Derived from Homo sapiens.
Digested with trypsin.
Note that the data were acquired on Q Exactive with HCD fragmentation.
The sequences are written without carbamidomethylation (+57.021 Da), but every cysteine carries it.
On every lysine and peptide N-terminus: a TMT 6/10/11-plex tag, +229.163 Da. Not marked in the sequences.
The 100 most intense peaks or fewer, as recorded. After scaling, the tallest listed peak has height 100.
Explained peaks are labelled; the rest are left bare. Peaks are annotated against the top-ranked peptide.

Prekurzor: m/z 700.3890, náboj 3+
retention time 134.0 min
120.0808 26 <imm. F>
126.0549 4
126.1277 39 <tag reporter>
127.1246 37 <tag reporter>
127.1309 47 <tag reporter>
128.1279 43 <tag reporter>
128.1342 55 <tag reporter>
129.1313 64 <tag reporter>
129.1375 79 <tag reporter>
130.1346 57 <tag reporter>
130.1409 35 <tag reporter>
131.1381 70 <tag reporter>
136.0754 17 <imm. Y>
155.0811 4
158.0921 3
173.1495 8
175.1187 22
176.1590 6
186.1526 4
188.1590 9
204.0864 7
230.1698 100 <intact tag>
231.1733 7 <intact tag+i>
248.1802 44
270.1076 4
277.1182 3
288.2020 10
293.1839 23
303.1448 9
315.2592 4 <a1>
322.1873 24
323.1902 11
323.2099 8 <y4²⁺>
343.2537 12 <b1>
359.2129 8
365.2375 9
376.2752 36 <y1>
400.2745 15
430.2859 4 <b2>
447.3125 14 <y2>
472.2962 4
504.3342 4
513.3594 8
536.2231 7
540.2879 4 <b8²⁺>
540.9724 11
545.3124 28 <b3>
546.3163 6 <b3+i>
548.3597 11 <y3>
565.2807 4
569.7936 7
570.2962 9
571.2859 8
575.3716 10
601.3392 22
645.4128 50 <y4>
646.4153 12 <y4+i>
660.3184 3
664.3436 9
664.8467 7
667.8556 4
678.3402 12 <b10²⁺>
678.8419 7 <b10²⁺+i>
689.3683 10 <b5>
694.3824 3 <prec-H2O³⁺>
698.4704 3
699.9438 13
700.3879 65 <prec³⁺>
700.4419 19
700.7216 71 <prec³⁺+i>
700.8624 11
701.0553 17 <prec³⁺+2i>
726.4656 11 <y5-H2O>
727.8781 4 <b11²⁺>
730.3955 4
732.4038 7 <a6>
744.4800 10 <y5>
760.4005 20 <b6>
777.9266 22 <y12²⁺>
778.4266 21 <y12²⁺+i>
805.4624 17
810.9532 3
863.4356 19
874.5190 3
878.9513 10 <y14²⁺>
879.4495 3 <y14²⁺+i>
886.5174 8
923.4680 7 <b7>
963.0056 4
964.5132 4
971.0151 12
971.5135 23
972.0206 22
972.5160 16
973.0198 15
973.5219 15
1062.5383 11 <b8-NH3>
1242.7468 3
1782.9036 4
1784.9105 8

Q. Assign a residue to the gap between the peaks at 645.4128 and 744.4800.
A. Taking the difference yields 99.0672, in agreement with valine (V), residue mass 99.0684.

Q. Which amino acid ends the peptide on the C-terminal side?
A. Lysine (K).

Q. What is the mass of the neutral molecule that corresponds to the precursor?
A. 2098.145 Da, obtained as 3 × (m/z − 1.00728).

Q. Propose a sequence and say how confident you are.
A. LSDGSAYRFEVPTAK (high, 99%)